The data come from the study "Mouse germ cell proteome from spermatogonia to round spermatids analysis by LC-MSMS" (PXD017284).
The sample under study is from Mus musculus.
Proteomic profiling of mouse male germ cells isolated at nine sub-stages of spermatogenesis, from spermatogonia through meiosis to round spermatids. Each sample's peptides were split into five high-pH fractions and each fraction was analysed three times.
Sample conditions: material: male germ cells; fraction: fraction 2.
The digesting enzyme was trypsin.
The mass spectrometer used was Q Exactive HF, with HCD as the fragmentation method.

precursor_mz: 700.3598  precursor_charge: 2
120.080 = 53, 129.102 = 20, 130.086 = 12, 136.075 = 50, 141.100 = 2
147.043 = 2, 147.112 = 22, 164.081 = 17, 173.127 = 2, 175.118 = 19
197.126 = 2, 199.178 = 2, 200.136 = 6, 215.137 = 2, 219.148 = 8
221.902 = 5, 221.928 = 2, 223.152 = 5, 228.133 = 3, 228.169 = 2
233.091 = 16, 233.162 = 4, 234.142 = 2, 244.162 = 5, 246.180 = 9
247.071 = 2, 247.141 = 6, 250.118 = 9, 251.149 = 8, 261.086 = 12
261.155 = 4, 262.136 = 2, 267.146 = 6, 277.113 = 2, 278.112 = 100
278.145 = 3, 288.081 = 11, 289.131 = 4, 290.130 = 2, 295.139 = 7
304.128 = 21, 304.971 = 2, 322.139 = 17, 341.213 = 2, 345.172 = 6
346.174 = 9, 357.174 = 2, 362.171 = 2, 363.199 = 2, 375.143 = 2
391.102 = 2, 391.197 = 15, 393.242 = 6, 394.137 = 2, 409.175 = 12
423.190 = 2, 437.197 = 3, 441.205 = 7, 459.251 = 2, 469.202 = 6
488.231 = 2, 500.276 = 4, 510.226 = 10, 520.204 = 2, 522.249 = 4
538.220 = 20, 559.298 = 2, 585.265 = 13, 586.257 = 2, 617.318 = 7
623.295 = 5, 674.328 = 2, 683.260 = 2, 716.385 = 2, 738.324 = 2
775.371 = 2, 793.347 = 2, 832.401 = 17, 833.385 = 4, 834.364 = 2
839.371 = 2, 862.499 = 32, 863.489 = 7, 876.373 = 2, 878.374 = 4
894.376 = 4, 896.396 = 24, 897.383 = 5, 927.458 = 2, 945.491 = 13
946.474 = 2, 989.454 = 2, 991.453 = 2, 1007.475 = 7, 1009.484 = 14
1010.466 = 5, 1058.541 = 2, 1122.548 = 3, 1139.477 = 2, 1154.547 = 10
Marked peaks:
120.080	immonium F
129.102	y1-H2O
130.086	y1-NH3
147.112	y1
228.169	y2-H2O
246.180	y2
288.081	b3
357.174	int PSAT
393.242	y3
500.276	y9²⁺
510.226	a5
520.204	b5-H2O
538.220	b5
793.347	b8
862.499	y8
876.373	b9-H2O
894.376	b9
989.454	b10-H2O
1007.475	b10
1154.547	b11
What it could be:
1. N(deam)GDLHPSATLFVK	secure, 98%
Modified residues: deamidation on N1
Theoretical neutral mass: 1398.7143 Da
Intensity explained: 28%
Cleavages seen: 8 of 12
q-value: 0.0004
Protein match: 1-phosphatidylinositol 4,5-bisphosphate phosphodiesterase delta-1 (Plcd1, Q8R3B1)
Location: 739-751
Species: Mus musculus